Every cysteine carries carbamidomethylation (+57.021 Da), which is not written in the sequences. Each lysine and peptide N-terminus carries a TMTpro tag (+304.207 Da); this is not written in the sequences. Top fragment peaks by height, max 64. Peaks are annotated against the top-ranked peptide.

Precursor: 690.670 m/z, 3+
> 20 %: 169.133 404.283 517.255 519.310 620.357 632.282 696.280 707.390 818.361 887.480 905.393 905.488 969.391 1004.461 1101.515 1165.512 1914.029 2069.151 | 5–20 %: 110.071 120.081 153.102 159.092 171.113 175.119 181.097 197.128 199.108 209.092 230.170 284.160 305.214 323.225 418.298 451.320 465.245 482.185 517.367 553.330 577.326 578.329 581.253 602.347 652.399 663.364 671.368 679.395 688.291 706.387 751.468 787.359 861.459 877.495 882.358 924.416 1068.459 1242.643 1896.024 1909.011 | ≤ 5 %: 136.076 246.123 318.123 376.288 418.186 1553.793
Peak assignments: 175.119 is y1 +R | 482.185 is y3 +M(ox)C | 581.253 is y4 +V | 696.280 is y5 +D | 882.358 is y6 +W | 969.391 is y7 +S | 1068.459 is y8 +V | 1165.512 is y9 +P | 404.283 is b1 +V | 519.310 is b2 +D | 620.357 is b3 +T | 707.390 is b4 +S | 905.488 is b6 +PT | 318.123 is y2-NH3 | 418.186 is y3-CH4SO | 517.255 is y4-CH4SO | 632.282 is y5-CH4SO | 818.361 is y6-CH4SO | 905.393 is y7-CH4SO | 1004.461 is y8-CH4SO | 1101.515 is y9-CH4SO | 602.347 is b3-H2O | 887.480 is b6-H2O | 376.288 is a1 | 679.395 is a4 | 877.495 is a6 | 169.133 is int PV-CO | 171.113 is int PT-CO | 181.097 is int PT-H2O | 197.128 is int PV | 199.108 is int PT | 284.160 is int PVS | 159.092 is imm(W) | 305.214 is intact tag
Peptide call: VDTSPTPVSWDVM(ox)CR - 99%
Theoretical neutral mass: 2068.9883 Da
Explained intensity: 76%
Backbone bonds with an ion: 12 of 14
Measured neutral mass: 2068.988 Da
Residues whose order the peaks leave open: P5-T6, M13-C14

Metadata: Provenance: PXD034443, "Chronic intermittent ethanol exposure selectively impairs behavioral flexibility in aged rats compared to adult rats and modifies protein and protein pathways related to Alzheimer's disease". The sample comes from Rattus norvegicus. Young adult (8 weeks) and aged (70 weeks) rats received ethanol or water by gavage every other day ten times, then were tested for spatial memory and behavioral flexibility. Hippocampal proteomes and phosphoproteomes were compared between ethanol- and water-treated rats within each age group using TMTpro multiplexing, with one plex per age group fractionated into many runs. Experimental condition: material: hippocampus; time: young adult (8 weeks old at start); tmt mix: ethanol gavage and water gavage rats; fraction: 21. Peptides were generated by digestion with trypsin. The experiment used Q Exactive HF as its mass spectrometer.